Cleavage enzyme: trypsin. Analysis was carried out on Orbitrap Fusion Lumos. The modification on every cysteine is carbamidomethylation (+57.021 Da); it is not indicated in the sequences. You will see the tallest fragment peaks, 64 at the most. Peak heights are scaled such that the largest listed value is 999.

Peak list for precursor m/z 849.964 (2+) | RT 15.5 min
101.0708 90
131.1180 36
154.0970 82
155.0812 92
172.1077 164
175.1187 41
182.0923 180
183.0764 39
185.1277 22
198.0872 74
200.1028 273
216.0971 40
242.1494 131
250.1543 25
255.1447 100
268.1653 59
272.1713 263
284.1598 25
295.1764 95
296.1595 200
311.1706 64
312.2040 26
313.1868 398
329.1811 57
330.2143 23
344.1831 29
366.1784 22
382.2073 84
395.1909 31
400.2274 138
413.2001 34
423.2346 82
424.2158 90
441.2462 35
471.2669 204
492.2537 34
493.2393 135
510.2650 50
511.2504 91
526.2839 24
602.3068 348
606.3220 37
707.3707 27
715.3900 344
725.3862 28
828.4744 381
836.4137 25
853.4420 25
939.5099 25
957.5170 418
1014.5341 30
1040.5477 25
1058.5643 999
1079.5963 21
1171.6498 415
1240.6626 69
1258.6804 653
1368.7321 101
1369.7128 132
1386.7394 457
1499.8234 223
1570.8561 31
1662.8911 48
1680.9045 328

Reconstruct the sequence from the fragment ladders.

The precursor appears at m/z 849.964 with charge 2+; its neutral mass is 1697.913 Da.

y series, C-terminal residue first, counted from water plus a proton (19.018):
y1 175.1187: +156.1009 = R
y2 272.1713: +97.0526 = P
y3 400.2274: +128.0561 = Q
y4 471.2669: +71.0395 = A
y5 602.3068: +131.0399 = M
y6 715.3900: +113.0832 = L/I
y7 828.4744: +113.0844 = L/I
y8 957.5170: +129.0426 = E
y9 1058.5643: +101.0473 = T
y10 1171.6498: +113.0855 = L/I
y11 1258.6804: +87.0306 = S
y12 1386.7394: +128.0590 = Q
y13 1499.8234: +113.0840 = L/I
y14 1570.8561: +71.0327 = A
MH+ minus the last y ion: 128.06 = Q

Here is the b series, read from the N-terminus and starting from a proton (1.007):
b2 200.1028: +199.0955 = a gap that fits A + Q (order open)
b3 313.1868: +113.0840 = L/I
b4 441.2462: +128.0594 = Q

Match: QALQSLTELLMAQPR, calculated mass 1697.913 Da. The steps do not tell L from I, so the letters chosen there are not shown by the ladders.

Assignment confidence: confident
Identified fragments: 101.0708 (a1) | 172.1077 (a2) | 175.1187 (y1) | 182.0923 (b2-H2O) | 183.0764 (b2-NH3) | 185.1277 (internal AL) | 198.0872 (internal QS-H2O) | 200.1028 (b2) | 216.0971 (internal QS) | 242.1494 (internal LQ) | 255.1447 (y2-NH3) | 272.1713 (y2) | 295.1764 (b3-H2O) | 296.1595 (b3-NH3) | 311.1706 (internal LQS-H2O) | 313.1868 (b3) | 329.1811 (internal LQS) | 344.1831 (internal LTE) | 400.2274 (y3) | 423.2346 (b4-H2O) | 424.2158 (b4-NH3) | 441.2462 (b4) | 471.2669 (y4) | 510.2650 (b5-H2O) | 511.2504 (b5-NH3) | 602.3068 (y5) | 715.3900 (y6) | 725.3862 (b7-NH3) | 828.4744 (y7) | 853.4420 (b8-H2O) | 939.5099 (y8-H2O) | 957.5170 (y8) | 1040.5477 (y9-H2O) | 1058.5643 (y9) | 1171.6498 (y10) | 1240.6626 (y11-H2O) | 1258.6804 (y11) | 1368.7321 (y12-H2O) | 1369.7128 (y12-NH3) | 1386.7394 (y12) | 1499.8234 (y13) | 1570.8561 (y14)